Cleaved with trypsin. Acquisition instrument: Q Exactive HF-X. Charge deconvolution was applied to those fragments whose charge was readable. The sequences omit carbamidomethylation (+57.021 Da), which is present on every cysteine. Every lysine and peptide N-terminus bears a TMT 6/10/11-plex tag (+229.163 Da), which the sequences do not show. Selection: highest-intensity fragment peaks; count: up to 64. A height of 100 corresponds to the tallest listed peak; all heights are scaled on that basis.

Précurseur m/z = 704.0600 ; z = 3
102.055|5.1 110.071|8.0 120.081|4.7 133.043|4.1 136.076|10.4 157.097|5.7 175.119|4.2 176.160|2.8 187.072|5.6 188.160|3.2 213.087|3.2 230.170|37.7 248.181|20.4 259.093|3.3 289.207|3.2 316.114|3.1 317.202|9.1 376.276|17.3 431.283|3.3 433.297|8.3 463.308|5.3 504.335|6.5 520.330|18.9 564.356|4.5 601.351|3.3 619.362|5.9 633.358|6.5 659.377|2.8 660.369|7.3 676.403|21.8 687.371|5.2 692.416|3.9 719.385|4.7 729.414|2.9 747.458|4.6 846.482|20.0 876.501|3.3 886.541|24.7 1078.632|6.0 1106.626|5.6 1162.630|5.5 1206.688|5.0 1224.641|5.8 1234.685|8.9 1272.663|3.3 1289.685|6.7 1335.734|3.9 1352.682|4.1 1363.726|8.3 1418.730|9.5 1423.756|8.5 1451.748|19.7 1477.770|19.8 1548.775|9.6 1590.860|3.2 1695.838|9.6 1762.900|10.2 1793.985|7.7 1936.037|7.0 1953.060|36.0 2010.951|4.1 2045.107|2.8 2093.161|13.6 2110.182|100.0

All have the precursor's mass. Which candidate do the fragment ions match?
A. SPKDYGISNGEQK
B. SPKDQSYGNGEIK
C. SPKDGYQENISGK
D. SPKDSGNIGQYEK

C, which is SPKDGYQENISGK.

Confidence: 99%
Peak labels:
- immonium E, 102.055
- immonium Y, 136.076
- tag ion, 230.170
- a_1, 289.207
- b_1, 317.202
- y_1, 376.276
- y_2, 433.297
- y_3, 520.330
- y_5, 747.458
- y_6, 876.501
- b_4, 886.541
- a_6, 1078.632
- b_6, 1106.626
- a_7, 1206.688
- y_9, 1224.641
- b_7, 1234.685
- a_8, 1335.734
- b_8, 1363.726
- b_9, 1477.770
- b_10, 1590.860
- y_12, 1793.985
- prec, 2110.182